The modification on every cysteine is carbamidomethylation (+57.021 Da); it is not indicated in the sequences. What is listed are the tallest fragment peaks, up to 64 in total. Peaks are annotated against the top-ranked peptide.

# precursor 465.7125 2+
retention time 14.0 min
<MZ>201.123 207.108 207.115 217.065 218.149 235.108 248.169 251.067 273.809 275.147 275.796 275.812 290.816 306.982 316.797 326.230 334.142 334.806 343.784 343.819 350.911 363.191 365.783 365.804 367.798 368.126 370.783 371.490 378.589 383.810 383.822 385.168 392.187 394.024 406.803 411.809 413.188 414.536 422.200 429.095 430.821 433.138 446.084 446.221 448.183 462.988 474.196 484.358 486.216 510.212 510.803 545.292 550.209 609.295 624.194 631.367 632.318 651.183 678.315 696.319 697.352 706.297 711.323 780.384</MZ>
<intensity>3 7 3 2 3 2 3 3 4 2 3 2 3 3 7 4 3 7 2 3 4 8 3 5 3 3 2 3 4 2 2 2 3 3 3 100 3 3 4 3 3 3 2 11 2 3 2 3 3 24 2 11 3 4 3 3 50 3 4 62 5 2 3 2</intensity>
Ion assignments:
207.115 a2
235.108 b2
334.142 int. SVM[Oxidation]
363.191 y3
413.188 y7-18^2
422.200 y7^2
545.292 y5-64
609.295 y5
678.315 y6-18
696.319 y6
Suggested sequence: SFSVM[Oxidation]DTK
Match probability: 0.98
Theoretical neutral mass: 929.4164 Da
Precursor error: -6.4 ppm
Matched intensity: 23%
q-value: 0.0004
Species: Bos taurus
Neutral mass: 929.410 Da
Order not fixed by the main ion series: V4-M5, D6-K8

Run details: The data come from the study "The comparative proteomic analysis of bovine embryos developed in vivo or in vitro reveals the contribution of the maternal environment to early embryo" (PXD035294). The sample was sourced from Bos taurus. Recorded for this sample: material: pool of 4 embryos; time: 8-12 cell stage. Proteins were cut into peptides with trypsin. The mass spectrometer was timsTOF.